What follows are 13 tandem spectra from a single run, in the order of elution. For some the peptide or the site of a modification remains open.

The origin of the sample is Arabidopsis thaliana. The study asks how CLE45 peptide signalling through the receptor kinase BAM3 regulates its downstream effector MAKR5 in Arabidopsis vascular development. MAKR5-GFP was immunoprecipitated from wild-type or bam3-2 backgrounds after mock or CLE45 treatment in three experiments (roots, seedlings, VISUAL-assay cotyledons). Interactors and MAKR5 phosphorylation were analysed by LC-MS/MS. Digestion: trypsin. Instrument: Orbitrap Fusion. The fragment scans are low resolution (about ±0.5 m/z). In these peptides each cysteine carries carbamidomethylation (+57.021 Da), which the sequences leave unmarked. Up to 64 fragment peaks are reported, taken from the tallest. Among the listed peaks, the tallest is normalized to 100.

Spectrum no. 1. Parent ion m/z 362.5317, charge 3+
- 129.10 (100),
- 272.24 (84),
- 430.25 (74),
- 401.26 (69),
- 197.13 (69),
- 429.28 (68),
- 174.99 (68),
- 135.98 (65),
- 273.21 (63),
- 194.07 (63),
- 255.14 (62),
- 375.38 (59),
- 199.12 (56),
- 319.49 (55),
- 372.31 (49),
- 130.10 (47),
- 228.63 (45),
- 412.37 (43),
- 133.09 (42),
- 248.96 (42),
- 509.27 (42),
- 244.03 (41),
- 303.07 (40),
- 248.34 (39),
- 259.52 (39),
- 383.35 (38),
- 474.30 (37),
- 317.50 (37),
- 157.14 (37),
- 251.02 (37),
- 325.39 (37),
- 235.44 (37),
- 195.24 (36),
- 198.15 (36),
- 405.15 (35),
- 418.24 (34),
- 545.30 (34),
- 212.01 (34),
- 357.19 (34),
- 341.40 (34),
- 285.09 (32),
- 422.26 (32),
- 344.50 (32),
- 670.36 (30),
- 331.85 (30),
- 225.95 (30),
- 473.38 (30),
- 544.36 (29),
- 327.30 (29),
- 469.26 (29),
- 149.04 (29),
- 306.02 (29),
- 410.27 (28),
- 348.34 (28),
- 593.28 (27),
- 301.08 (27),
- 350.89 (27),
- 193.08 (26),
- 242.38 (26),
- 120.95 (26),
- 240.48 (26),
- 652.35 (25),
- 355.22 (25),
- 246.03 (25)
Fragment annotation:
129.10  a(1)
174.99  y(1)
272.24  y(2)
355.22  b(4)-NH3
372.31  b(4) or b(8)++
429.28  b(5)
430.25  y(4)
544.36  y(5)
Candidates, best first:
1. RASGGINSAPR (98%)
Chemical formula: C43H76N18O15 | Order taken from the database: R1-G5, S8-A9

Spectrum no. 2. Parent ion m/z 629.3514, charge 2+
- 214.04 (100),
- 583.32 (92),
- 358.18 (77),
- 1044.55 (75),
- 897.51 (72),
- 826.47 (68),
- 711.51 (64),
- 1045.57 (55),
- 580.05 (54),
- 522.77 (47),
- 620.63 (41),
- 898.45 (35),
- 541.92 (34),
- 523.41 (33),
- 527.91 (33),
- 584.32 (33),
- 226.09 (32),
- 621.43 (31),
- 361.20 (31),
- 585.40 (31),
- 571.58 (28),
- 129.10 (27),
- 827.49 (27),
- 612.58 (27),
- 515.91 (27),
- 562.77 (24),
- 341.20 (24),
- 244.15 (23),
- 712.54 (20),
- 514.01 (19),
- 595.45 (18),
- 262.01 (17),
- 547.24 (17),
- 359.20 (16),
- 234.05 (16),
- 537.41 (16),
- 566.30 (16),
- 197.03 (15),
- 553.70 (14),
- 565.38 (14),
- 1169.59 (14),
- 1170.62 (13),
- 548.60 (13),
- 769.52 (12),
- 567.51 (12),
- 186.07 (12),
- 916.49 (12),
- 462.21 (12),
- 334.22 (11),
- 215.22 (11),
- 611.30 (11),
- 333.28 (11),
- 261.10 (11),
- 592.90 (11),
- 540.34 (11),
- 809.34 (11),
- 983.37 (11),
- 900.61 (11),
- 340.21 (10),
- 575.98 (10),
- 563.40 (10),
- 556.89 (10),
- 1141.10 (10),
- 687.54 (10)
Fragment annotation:
129.10  y(1)-H2O
186.07  a(2)
197.03  b(2)-NH3
214.04  b(2)
244.15  y(2)-NH3
261.10  y(2)
333.28  a(3)
340.21  y(3)-H2O
341.20  y(3)-NH3
358.18  y(3)
359.20  y(3) M+1
361.20  b(3)
522.77  y(9)++
547.24  b(5)
566.30  y(5)-NH3
580.05  y(10)++
583.32  y(5)
584.32  y(5) M+1
620.63  prec-H2O++
711.51  y(6)
712.54  y(6) M+1
826.47  y(7)
827.49  y(7) M+1
897.51  y(8)
898.45  y(8) M+1
900.61  b(8)
1044.55  y(9)
1045.57  y(9) M+1
Candidates, best first:
1. VNFADKPKPNK (99%)
Chemical formula: C57H92N16O16 | Order taken from the database: P7-K8, N10-K11

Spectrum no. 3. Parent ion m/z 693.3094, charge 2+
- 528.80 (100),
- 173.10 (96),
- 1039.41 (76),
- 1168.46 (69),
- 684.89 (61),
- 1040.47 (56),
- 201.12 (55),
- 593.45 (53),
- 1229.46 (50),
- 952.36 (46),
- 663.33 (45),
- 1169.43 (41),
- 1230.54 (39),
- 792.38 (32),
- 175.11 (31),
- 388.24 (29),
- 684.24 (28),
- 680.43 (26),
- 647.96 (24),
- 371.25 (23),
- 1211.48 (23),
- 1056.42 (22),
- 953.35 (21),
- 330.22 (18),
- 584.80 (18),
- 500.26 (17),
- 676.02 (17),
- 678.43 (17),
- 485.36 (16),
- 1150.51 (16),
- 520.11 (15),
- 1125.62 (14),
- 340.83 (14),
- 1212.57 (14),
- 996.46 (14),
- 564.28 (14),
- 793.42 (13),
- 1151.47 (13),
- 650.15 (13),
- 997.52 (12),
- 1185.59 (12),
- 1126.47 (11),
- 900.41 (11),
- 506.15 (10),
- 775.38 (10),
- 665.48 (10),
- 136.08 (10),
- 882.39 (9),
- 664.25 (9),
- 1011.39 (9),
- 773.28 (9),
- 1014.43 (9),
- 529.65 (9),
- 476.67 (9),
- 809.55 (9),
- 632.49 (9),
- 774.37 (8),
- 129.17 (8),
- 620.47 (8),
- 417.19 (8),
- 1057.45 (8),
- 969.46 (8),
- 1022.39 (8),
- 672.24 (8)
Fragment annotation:
136.08  imm. Y
173.10  a(2)
175.11  y(1)
201.12  b(2)
330.22  b(3)
340.83  y(5)++
371.25  y(3)-NH3
388.24  y(3)
417.19  b(4)
485.36  y(7)++
500.26  y(4)-NH3
528.80  y(8)++
593.45  y(9)++
663.33  y(5)-NH3
664.25  y(5)-NH3 M+1
680.43  y(5)
684.24  prec-H2O++
792.38  y(6)-NH3
793.42  y(6)-NH3 M+1
952.36  y(7)-NH3
953.35  y(7)-NH3 M+1
969.46  y(7)
1039.41  y(8)-NH3
1040.47  y(8)-NH3 M+1
1056.42  y(8)
1057.45  y(8) M+1
1168.46  y(9)-NH3
1169.43  y(9)-NH3 M+1
1185.59  y(9)
1211.48  b(10)
1212.57  b(10) M+1
Candidates, best first:
1. SLESCEYEGRR (99%)
Chemical formula: C55H88N18O22S | Order taken from the database: S1-L2, C5-E6, Y7-E8, G9-R10

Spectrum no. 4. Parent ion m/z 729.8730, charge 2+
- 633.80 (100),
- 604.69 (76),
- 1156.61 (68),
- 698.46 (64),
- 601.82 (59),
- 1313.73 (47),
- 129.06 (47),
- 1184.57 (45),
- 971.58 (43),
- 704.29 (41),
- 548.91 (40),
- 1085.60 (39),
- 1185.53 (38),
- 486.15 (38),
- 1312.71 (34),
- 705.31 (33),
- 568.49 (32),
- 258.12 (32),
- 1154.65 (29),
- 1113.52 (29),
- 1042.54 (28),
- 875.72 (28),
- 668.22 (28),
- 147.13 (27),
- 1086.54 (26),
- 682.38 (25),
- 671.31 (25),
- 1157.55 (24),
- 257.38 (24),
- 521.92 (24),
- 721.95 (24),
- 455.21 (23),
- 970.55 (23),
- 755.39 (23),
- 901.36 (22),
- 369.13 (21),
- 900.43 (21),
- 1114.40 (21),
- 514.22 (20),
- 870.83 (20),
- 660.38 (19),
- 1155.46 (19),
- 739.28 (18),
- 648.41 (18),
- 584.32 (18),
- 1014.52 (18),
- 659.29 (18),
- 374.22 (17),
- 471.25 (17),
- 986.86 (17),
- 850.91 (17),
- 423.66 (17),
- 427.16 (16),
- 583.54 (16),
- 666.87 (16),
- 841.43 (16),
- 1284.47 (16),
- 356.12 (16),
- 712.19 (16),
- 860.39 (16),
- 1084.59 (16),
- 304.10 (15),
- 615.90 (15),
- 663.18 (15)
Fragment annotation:
129.06  y(1)-H2O
147.13  y(1)
258.12  y(2)-NH3
304.10  b(3)
471.25  y(5)-NH3
486.15  b(9)++
521.92  b(10)++
704.29  b(6)
755.39  y(8)
900.43  b(8)
971.58  b(9)
1014.52  a(10)
1042.54  b(10)
1113.52  b(11)
1114.40  b(11) M+1
1184.57  b(12)
1185.53  b(12) M+1
1312.71  b(13)
Candidates, best first:
1. TMAERDPVAAAAQK (99%)
Chemical formula: C60H103N19O21S | Order taken from the database: T1-A3, E4-D6, P7-V8

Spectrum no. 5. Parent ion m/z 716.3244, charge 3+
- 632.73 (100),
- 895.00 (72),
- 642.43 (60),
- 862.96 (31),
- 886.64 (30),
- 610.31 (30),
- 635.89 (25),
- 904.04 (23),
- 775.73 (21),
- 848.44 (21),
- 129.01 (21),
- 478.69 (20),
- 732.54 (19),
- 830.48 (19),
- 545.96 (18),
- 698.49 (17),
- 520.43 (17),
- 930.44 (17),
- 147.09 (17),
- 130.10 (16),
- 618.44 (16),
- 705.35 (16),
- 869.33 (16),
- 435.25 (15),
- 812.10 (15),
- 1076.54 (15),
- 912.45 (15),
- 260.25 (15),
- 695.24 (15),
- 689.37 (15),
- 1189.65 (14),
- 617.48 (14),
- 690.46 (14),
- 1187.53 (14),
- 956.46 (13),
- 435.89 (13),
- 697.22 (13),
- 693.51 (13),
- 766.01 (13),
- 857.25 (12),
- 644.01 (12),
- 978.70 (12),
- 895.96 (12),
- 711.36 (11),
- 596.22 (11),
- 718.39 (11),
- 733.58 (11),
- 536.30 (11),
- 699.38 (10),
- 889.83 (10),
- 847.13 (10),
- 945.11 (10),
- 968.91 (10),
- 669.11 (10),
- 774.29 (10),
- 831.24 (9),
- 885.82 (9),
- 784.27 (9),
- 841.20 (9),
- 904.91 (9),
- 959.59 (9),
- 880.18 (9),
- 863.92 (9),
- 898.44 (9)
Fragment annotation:
147.09  y(1)
260.25  y(2)
536.30  y(9)++
596.22  b(10)++
617.48  y(5)
635.89  y(16)+++
732.54  y(6)
733.58  y(6) M+1
766.01  b(13)++
830.48  b(14)++ or b(7)-H2O
848.44  b(7)
869.33  y(7)
895.00  b(15)++
956.46  y(8)
1076.54  b(9)
Candidates, best first:
1. KNQNSM(ox)ELDDSHDEEVLK (99%)
Chemical formula: C86H139N25O37S | Order taken from the database: K1-N2, Q3-E7, L8-D9

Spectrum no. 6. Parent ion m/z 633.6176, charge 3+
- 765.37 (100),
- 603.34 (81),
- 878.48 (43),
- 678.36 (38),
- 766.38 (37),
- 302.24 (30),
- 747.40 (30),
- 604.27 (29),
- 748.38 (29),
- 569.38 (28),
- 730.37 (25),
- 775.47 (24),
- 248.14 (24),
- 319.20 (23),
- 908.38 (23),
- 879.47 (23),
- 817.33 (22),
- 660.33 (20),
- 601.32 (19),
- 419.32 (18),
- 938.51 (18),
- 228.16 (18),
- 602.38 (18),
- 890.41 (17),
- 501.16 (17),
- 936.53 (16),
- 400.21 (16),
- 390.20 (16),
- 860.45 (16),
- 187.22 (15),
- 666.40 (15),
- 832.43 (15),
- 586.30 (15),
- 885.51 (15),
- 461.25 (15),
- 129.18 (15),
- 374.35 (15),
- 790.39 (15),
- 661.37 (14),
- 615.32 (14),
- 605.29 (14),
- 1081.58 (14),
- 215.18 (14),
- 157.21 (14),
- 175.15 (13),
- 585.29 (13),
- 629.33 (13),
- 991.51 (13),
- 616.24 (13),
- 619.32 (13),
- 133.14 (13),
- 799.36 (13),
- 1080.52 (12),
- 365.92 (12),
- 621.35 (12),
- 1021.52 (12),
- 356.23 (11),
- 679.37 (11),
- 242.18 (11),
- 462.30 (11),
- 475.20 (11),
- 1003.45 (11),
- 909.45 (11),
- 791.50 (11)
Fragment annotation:
129.18  y(1)-H2O
187.22  b(2) or y(2)-NH3
319.20  y(3)
585.29  b(6)-H2O
603.34  b(6)
604.27  b(6) M+1
660.33  y(6)-NH3
799.36  y(15)++
878.48  y(9)
879.47  y(9) M+1
885.51  y(17)++
890.41  b(8)
1003.45  b(9)-H2O
1021.52  b(9)
Candidates, best first:
1. EGDTISRMMGSGVQMDGK (98%)
Chemical formula: C74H127N23O29S3 | Order taken from the database: G2-D3, T4-S6, R7-M8, G10-M15, D16-K18

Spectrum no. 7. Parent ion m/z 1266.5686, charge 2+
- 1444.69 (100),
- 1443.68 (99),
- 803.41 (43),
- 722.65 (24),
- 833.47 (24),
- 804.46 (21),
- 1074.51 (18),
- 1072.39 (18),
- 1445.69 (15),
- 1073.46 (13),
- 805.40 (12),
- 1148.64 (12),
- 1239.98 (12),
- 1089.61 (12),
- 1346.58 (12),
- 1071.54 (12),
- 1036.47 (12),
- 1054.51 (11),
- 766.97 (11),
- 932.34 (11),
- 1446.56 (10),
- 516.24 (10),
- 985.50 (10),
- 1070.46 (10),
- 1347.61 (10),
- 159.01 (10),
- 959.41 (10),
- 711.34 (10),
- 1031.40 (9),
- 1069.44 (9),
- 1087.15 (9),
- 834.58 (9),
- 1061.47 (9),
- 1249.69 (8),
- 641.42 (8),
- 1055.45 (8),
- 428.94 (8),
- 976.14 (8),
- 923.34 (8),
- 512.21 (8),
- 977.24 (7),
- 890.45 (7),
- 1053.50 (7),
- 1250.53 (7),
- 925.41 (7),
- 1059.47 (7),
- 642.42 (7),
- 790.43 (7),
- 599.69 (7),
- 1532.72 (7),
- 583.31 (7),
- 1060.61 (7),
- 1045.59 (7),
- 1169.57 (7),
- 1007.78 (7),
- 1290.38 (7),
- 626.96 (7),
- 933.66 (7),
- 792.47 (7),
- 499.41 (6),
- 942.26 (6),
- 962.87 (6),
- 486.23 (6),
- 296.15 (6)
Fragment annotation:
159.01  imm. W
486.23  y(4)-H2O
499.41  b(5)-NH3
516.24  b(5)
722.65  y(13)++
803.41  y(7)
804.46  y(7) M+1
833.47  a(8)
932.34  y(8)
959.41  b(9)-NH3
976.14  b(9)
1059.47  y(19)++
1061.47  y(9)
1071.54  b(10)-H2O
1072.39  b(10)-NH3
1073.46  b(10)-NH3 M+1
1089.61  b(10)
1148.64  y(10)
1169.57  b(11)-NH3
1249.69  y(11)
1250.53  y(11) M+1
1346.58  y(12)
1347.61  y(12) M+1
1443.68  y(13)
1444.69  y(13) M+1
Candidates, best first:
1. GNWGTTEDDIPPTSEEPTTEVEK (90%)
Chemical formula: C107H162N26O45 | Order taken from the database: G1-G4, T6-D9, P17-K23

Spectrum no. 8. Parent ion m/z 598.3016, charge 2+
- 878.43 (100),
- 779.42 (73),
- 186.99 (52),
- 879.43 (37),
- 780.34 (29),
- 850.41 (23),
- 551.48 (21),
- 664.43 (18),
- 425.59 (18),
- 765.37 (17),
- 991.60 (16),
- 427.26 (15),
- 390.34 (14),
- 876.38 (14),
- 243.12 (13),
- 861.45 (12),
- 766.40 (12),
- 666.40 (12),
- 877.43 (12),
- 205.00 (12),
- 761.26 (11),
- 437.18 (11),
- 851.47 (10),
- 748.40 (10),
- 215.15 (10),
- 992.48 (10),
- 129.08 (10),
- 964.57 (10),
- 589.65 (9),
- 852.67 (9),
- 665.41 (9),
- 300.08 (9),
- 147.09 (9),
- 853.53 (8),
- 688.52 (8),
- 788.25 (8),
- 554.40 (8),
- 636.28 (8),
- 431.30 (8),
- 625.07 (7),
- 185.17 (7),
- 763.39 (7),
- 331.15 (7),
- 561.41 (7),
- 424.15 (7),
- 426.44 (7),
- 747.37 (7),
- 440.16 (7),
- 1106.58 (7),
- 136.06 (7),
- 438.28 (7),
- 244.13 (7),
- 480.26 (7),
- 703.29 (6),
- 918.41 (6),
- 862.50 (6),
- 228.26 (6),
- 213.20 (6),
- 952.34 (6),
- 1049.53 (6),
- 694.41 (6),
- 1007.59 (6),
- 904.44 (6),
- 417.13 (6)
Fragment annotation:
129.08  y(1)-H2O
136.06  imm. Y
147.09  y(1)
186.99  y(2)-NH3
300.08  b(3)-H2O or y(3)-H2O
431.30  b(4)
748.40  y(7)-NH3
765.37  y(7)
850.41  a(8)
861.45  b(8)-NH3 or y(8)-NH3
878.43  y(8)
879.43  y(8) M+1
1007.59  y(9)
1049.53  b(10)
Candidates, best first:
1. TSELIGYNNGK (75%)
2. something unlisted (25%)

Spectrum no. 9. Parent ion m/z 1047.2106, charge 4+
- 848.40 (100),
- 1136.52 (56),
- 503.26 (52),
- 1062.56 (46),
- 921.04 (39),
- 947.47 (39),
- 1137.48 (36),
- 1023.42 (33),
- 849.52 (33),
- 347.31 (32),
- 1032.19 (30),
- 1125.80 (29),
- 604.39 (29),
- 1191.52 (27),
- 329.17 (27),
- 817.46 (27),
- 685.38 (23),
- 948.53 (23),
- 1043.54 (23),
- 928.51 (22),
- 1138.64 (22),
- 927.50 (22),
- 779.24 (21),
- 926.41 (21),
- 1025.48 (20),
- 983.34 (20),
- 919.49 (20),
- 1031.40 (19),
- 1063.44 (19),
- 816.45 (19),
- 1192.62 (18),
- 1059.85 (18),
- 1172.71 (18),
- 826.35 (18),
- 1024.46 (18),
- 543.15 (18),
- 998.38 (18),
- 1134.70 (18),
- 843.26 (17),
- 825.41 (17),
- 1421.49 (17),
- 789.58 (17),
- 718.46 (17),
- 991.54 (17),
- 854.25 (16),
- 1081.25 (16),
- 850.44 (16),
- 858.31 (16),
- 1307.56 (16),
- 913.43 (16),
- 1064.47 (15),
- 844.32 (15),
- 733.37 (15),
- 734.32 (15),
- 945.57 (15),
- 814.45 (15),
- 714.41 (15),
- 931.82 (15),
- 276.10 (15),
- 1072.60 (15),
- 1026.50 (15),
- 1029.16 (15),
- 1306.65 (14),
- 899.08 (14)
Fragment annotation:
276.10  b(2)
329.17  y(3)-H2O
347.31  y(3)
503.26  y(5)
604.39  y(6)
718.46  b(6)
733.37  y(7)
848.40  y(8)
849.52  y(8) M+1
947.47  y(9)
948.53  y(9) M+1
1023.42  b(9)
1024.46  b(9) M+1
1062.56  y(10)
1063.44  y(10) M+1
1125.80  b(22)++
1136.52  b(10)
1137.48  b(10) M+1
1191.52  y(11)
1192.62  y(11) M+1
1306.65  y(12)
1421.49  y(13)
Candidates, best first:
1. FKMPDVASM(ox)IPNTDGSEAATVAQEEEDDEDVDETGVEAK (60%)
2. FKM(ox)PDVASMIPNTDGSEAATVAQEEEDDEDVDETGVEAK (25%)
The doubt is over which residue is modified.

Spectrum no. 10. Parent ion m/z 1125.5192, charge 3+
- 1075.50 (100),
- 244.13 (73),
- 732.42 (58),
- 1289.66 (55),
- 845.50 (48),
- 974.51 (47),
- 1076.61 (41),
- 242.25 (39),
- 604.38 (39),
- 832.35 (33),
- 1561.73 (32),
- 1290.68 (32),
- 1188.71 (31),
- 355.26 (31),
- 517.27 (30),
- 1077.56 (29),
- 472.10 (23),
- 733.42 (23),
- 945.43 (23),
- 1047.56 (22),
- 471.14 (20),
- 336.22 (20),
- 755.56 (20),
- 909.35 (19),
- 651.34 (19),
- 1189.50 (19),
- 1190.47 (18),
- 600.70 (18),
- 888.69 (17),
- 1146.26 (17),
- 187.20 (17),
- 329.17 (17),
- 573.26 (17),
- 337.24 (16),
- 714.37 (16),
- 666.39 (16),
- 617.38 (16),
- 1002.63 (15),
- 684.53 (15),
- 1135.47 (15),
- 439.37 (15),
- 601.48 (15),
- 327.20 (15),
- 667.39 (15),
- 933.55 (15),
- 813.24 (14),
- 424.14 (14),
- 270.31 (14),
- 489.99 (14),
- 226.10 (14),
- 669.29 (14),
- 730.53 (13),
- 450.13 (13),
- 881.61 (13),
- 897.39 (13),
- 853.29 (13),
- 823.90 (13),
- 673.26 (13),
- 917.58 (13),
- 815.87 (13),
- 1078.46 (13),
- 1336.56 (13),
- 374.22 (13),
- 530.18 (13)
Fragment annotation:
226.10  y(2)-H2O
244.13  y(2)
355.26  b(4)-H2O
517.27  y(5)
573.26  b(6)
604.38  y(6)
714.37  y(7)-H2O
732.42  y(7)
733.42  y(7) M+1
845.50  y(8)
945.43  b(9)
974.51  y(9)
1075.50  y(10)
1076.61  y(10) M+1
1188.71  y(11)
1289.66  y(12)
1290.68  y(12) M+1
1336.56  b(12)
Candidates, best first:
1. TASISLEENDEFSNNYGDVTLTELQSSADPK (90%)
Chemical formula: C142H220N36O59 | Order taken from the database: T1-L6, E7-N9, D10-F12, S13-V19, S27-D29, P30-K31

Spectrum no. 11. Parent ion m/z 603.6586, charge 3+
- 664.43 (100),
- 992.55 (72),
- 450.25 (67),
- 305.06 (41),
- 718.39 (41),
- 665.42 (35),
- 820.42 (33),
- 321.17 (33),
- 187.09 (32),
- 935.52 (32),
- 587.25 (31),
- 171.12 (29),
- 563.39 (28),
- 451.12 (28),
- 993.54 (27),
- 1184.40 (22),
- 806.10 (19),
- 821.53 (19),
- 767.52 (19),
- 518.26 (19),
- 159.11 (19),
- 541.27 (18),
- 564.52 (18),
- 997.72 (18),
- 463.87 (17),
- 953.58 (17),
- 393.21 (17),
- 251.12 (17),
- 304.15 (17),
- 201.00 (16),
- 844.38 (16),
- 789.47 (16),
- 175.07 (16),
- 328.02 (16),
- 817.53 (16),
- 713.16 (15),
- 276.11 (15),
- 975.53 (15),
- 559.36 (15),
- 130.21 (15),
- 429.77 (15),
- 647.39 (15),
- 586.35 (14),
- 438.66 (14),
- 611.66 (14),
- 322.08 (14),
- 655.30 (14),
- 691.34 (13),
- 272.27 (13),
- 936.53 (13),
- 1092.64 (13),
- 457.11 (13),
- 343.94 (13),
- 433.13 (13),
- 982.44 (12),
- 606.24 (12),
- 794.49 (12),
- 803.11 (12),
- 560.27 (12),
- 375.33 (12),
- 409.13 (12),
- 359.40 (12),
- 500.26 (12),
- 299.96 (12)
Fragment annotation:
175.07  y(1)
187.09  b(2)-H2O
276.11  a(3)
304.15  b(3)
393.21  y(3)
450.25  y(4)
451.12  y(4) M+1
563.39  y(5)
587.25  b(6)-H2O
647.39  y(6)-NH3
664.43  y(6)
665.42  y(6) M+1
718.39  b(7)
789.47  a(8)
803.11  y(16)++
817.53  b(8)
820.42  y(8)
821.53  y(8) M+1
935.52  y(9)
936.53  y(9) M+1
975.53  y(10)-NH3
992.55  y(10)
993.54  y(10) M+1
Candidates, best first:
1. M(ox)GVTSILVGDGVTLGAFR (98%)
Chemical formula: C79H133N21O25S | Order taken from the database: M1-G2, T4-L7, G11-V12, A16-F17

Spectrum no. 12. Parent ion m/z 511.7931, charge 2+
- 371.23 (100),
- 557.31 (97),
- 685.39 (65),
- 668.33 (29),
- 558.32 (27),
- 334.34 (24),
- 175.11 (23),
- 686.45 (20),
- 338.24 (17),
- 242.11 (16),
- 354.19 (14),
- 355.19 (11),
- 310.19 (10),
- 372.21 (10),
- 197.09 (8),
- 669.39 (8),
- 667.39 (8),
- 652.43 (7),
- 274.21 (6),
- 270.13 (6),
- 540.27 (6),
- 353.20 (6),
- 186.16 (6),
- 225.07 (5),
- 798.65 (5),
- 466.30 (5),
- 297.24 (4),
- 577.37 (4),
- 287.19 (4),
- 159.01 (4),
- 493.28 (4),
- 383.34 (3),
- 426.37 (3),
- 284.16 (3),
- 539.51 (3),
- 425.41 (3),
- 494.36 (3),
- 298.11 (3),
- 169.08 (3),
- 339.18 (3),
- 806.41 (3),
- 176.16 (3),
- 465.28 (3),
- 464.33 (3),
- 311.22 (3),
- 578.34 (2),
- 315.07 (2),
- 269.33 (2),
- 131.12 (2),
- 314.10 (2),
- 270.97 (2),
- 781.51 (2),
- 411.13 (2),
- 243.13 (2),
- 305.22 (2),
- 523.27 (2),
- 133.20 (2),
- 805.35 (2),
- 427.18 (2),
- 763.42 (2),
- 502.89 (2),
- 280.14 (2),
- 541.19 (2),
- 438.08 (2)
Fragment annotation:
159.01  imm. W
175.11  y(1)
197.09  a(2)
225.07  b(2)
274.21  y(2)
310.19  a(3)
338.24  b(3)
353.20  y(3)-H2O
354.19  y(3)-NH3
371.23  y(3)
372.21  y(3) M+1
466.30  b(4)
540.27  y(4)-NH3
541.19  y(4)-NH3 M+1
557.31  y(4)
558.32  y(4) M+1
652.43  b(5)
667.39  y(5)-H2O
668.33  y(5)-NH3
669.39  y(5)-NH3 M+1
685.39  y(5)
686.45  y(5) M+1
781.51  y(6)-NH3
Candidates, best first:
1. (pyro)-QLIQWPVR (99%)
Chemical formula: C49H75N13O11 | Order taken from the database: Q1-L2

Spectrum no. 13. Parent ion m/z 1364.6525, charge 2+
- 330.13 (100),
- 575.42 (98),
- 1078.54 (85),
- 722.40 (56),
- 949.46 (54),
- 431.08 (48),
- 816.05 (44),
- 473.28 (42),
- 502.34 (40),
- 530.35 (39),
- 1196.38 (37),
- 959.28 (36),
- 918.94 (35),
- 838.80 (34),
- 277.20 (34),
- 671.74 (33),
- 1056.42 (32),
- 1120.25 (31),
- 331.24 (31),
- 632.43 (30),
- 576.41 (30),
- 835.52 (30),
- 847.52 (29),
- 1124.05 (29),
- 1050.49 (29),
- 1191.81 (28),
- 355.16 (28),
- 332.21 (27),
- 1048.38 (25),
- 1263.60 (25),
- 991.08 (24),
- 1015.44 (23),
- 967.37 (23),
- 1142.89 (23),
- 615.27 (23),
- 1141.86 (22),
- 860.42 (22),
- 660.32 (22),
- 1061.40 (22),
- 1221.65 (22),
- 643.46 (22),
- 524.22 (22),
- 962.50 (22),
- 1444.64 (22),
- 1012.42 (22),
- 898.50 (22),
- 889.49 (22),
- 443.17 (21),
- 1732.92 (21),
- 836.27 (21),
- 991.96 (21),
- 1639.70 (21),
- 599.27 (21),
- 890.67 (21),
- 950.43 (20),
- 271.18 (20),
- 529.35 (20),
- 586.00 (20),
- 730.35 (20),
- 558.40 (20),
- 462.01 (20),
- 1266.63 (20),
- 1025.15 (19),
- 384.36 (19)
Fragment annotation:
277.20  b(2)
332.21  y(3)
443.17  y(4)-H2O
529.35  b(5)-H2O
530.35  b(5)-NH3
575.42  y(5)
576.41  y(5) M+1
632.43  a(6)
643.46  b(6)-NH3
660.32  b(6)
722.40  y(6)
730.35  b(7)-NH3
835.52  y(7)
889.49  y(16)-H2O++
898.50  y(16)++
949.46  y(8)
950.43  y(8) M+1
962.50  a(9)
1078.54  y(9)
1191.81  y(10)
1639.70  y(14)
Candidates, best first:
1. LYVGNLSWGVDDM(ox)ALENLFNEQGK (99%)
Chemical formula: C121H182N30O40S | Order taken from the database: L1-Y2, V3-L6, S7-W8, G9-V10, D11-A14, N20-E21, Q22-K24